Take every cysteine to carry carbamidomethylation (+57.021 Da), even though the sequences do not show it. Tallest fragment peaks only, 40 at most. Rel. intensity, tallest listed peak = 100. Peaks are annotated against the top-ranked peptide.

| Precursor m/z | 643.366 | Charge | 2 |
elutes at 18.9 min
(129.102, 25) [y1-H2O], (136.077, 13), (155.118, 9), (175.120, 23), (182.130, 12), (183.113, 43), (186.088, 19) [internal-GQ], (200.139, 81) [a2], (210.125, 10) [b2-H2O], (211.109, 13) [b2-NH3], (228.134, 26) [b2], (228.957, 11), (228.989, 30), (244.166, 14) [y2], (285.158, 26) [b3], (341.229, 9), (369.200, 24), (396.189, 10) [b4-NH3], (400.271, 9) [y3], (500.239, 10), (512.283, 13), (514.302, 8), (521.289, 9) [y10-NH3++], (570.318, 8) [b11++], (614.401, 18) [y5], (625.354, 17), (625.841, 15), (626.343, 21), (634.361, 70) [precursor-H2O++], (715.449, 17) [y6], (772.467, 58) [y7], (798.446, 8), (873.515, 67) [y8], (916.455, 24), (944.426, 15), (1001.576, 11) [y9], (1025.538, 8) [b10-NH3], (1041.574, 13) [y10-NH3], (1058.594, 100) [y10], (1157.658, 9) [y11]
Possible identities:
* QVGQTGTTIRPK: 0.99
Molecular formula: C54H96N18O18
Bonds covered: 10 of 11
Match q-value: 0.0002
Neutral mass: 1284.717 Da
Order taken from the database: T8-I9

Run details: Sample details: organism: Metallosphaera javensis; material: whole cells; treatment: none (host monoculture). Peptides were produced with trypsin as the protease. Which instrument and fragmentation? Orbitrap Exploris 480 and HCD.